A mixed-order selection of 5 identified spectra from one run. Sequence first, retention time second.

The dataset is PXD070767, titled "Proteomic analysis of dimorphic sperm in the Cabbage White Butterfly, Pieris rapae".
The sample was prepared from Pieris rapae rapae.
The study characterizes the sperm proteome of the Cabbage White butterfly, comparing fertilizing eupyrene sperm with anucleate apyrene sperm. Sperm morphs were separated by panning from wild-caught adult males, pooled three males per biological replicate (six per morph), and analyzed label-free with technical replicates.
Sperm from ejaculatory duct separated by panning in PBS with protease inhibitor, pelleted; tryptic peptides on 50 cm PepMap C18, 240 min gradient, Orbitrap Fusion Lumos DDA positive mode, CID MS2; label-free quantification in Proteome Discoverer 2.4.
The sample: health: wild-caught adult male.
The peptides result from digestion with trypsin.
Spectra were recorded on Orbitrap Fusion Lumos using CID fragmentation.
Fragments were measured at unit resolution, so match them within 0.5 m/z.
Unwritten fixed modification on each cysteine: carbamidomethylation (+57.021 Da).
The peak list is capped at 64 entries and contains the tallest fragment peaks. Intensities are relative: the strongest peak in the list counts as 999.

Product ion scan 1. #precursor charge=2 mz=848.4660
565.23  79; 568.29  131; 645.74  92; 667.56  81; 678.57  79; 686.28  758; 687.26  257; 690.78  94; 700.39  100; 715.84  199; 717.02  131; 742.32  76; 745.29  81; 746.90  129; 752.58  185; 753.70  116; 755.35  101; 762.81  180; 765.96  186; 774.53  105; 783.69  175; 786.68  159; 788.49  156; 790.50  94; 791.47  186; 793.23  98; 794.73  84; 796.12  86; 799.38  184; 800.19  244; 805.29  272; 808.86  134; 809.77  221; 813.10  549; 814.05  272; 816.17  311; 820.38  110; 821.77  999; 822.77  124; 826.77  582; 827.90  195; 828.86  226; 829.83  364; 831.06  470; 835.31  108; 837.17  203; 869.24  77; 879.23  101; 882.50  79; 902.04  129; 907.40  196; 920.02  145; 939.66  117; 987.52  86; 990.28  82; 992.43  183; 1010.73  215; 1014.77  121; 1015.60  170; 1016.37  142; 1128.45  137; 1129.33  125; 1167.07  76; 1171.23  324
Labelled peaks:
- 565.23: y_10^2
- 568.29: b_5
- 678.57: y_12^2
- 686.28: y_6
- 687.26: y_6+i
- 799.38: y_7
- 882.50: y_8-H2O
- 1015.60: y_9
- 1128.45: y_10
Likeliest peptide: IINQVLDTIPEGEVR
Confidence: 99%
Next best: none close
RT: 74.9 min

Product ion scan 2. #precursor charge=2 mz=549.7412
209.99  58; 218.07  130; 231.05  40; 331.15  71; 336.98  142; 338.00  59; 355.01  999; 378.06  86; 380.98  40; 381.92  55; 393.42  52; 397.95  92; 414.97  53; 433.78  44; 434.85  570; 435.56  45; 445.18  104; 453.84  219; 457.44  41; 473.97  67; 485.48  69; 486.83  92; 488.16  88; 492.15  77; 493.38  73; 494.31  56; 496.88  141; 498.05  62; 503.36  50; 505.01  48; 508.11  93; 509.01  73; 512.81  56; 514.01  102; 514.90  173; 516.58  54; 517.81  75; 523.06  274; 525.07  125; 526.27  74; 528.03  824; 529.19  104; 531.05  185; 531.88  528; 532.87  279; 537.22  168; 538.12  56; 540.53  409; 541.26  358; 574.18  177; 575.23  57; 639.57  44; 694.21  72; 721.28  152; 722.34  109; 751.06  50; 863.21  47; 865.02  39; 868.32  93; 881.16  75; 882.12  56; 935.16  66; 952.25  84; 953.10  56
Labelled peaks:
- 218.07: y_2
- 231.05: b_2
- 331.15: y_3
- 378.06: b_3
- 434.85: y_7^2
- 445.18: y_4
- 492.15: y_8^2
- 525.07: b_4
- 540.53: p-H2O^2
- 574.18: y_5
- 575.23: y_5+i
- 721.28: y_6
- 751.06: b_6-NH3
- 863.21: b_7-H2O
- 868.32: y_7
- 881.16: b_7
- 952.25: b_8
- 953.10: b_8+i
Likeliest peptide: DDFM(ox)ENIAK
Confidence: 99%
Next best: none close
RT: 48.8 min

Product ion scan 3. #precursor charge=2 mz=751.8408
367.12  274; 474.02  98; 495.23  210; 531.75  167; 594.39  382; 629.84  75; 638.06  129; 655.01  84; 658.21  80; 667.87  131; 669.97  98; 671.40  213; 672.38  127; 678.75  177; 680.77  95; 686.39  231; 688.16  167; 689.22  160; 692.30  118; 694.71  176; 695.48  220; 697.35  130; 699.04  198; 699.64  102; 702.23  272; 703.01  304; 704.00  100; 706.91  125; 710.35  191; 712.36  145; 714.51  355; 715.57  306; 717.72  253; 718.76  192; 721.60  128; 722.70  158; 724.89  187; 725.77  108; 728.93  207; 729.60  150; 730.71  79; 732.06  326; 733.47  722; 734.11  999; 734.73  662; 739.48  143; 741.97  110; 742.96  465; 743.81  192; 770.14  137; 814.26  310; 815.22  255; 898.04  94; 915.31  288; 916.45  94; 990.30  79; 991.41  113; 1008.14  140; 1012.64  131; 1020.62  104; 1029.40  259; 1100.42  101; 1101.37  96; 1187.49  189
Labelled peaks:
- 367.12: y_3
- 474.02: b_5
- 495.23: y_4
- 594.39: y_5 or y_11^2
- 629.84: y_12^2
- 742.96: p-H2O^2
- 814.26: y_7
- 915.31: y_8
- 916.45: y_8+i
- 990.30: b_10-H2O
- 991.41: b_10-NH3
- 1029.40: y_9
- 1100.42: y_10
- 1187.49: y_11
Likeliest peptide: EDASANTGYVQGYK
Confidence: 99%
Next best: none close
RT: 45.1 min

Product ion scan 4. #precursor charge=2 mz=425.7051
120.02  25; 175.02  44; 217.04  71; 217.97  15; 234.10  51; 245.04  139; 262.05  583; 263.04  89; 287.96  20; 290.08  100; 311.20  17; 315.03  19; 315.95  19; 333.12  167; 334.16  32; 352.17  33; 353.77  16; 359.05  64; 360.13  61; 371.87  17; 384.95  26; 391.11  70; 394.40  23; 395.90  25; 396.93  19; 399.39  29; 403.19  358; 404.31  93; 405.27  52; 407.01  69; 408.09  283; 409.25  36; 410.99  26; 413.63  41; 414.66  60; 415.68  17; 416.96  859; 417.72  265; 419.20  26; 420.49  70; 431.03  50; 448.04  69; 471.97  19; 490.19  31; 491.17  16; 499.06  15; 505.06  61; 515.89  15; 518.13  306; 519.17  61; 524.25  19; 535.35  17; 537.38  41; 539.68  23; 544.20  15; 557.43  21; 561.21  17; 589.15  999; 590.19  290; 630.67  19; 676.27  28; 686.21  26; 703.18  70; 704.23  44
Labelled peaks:
- 175.02: y_1
- 234.10: a_2
- 245.04: b_2-NH3
- 262.05: b_2
- 290.08: y_2
- 333.12: b_3
- 403.19: y_3
- 404.31: y_3+i
- 416.96: p-H2O^2
- 431.03: b_4-NH3
- 448.04: b_4
- 518.13: y_4
- 519.17: y_4+i
- 561.21: b_5
- 589.15: y_5
- 590.19: y_5+i
- 676.27: b_6
- 686.21: y_6-NH3
- 703.18: y_6
Likeliest peptide: FNADLDR
Confidence: 99%
Next best: none close
RT: 43.5 min

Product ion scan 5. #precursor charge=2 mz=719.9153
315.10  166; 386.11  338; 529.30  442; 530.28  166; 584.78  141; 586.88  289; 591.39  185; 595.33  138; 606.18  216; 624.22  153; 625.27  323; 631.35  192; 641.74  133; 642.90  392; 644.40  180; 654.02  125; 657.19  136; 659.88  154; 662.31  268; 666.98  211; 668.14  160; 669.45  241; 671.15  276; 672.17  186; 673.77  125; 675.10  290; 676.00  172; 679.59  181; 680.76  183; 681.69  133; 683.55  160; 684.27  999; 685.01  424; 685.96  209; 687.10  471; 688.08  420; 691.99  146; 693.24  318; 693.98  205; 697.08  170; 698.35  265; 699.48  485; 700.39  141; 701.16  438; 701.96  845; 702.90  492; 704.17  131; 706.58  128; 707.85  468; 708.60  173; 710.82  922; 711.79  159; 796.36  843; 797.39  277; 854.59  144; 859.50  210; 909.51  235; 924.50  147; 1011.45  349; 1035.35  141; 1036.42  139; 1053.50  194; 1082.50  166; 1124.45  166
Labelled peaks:
- 315.10: y_3
- 386.11: y_4
- 591.39: y_12^2
- 641.74: y_13^2
- 699.48: y_7
- 700.39: y_7+i
- 710.82: p-H2O^2
- 796.36: y_8
- 797.39: y_8+i
- 924.50: y_9
- 1011.45: y_10
- 1053.50: b_11
- 1082.50: y_11
- 1124.45: b_12
Likeliest peptide: GVTVASQPTLVAPAK
Confidence: 99%
Next best: none close
RT: 56.9 min